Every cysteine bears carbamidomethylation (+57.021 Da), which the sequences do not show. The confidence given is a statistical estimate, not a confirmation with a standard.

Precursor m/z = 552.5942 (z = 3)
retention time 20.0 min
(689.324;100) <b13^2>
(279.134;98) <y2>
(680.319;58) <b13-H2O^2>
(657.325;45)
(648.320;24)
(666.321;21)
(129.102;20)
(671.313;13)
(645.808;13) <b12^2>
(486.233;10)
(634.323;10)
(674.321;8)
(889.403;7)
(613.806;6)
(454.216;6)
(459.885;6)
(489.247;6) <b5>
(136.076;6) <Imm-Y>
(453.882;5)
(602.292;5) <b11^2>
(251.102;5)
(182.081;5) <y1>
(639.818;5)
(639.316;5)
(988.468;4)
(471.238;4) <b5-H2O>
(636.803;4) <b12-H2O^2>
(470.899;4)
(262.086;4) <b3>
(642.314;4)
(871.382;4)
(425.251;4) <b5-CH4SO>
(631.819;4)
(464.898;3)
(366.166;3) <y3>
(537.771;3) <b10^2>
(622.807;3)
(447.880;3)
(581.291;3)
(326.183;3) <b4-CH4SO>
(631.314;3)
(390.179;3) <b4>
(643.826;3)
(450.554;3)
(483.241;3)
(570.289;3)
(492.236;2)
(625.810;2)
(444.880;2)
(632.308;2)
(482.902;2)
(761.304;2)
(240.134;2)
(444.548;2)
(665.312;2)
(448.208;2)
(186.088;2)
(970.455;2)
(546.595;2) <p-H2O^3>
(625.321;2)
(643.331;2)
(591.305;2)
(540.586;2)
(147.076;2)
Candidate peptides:
1. GGM[Oxidation]KVKADRDESSPY [high]
Modified residues: oxidation on M3
Mass error: -0.8 ppm
Share of listed intensity explained: 53%
Bond coverage: 8 of 14
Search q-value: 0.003
Source protein: Small ribosomal subunit protein uS11 (RPS14, P62263)
Location: 58-72
Organism: Homo sapiens

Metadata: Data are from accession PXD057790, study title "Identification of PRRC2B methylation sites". In terms of species, the sample is from Homo sapiens. Experimental condition: strain: HEK 293T; extract: chymotrypsin digest. The protein sample was treated with chymotrypsin for digestion. Acquired on Q Exactive with HCD.